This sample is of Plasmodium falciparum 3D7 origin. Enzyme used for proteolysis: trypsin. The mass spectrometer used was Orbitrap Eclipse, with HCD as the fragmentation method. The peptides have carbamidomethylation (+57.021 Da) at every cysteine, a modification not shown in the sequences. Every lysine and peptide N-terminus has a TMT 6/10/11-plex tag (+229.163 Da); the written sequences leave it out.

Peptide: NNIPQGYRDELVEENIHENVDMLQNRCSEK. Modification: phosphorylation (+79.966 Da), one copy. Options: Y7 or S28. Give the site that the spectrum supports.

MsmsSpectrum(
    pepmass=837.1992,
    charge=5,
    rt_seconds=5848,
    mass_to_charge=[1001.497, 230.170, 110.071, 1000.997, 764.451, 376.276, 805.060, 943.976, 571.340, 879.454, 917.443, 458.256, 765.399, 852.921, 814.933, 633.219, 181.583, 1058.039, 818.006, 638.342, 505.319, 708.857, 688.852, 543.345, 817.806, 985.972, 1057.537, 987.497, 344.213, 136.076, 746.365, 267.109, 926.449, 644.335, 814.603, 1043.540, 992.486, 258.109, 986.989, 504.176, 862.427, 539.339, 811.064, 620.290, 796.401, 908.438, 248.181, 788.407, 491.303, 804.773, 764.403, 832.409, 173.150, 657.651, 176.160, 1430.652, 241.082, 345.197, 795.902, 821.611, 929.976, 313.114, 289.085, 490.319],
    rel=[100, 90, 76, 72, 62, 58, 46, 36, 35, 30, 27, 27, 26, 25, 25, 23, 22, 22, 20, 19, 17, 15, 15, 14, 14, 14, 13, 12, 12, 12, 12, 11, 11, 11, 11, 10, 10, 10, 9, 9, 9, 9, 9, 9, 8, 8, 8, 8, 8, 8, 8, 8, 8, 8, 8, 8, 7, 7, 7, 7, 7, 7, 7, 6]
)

The fragment evidence, b13++ at 879.454, b14++ at 943.976 and b15++ at 1000.997, agrees with S28 but not with Y7. The site is S28, and the peptide is written NNIPQGYRDELVEENIHENVDMLQNRCS(ph)EK.

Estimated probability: 0.99
Assignments: b15++ 13C = 1001.497; tag ion = 230.170; immonium H = 110.071; b15++ = 1000.997; y1 = 376.276; b14++ = 943.976; b3 = 571.340; b13++ = 879.454; y13-H3PO4++ = 917.443; b2 = 458.256; b11++ = 765.399; y12-H3PO4++ = 852.921; b12++ = 814.933; b16++ 13C = 1058.039; y2 = 505.319; b10++ = 708.857; y9-H3PO4++ = 688.852; a3 = 543.345; y14-H3PO4++ = 985.972; b16++ = 1057.537; b1 = 344.213; immonium Y = 136.076; y10-H3PO4++ = 746.365; int. HE = 267.109; b9++ = 644.335; b15-NH3++ = 992.486; y11-H3PO4++ 13C = 796.401; y11-H3PO4++ = 795.902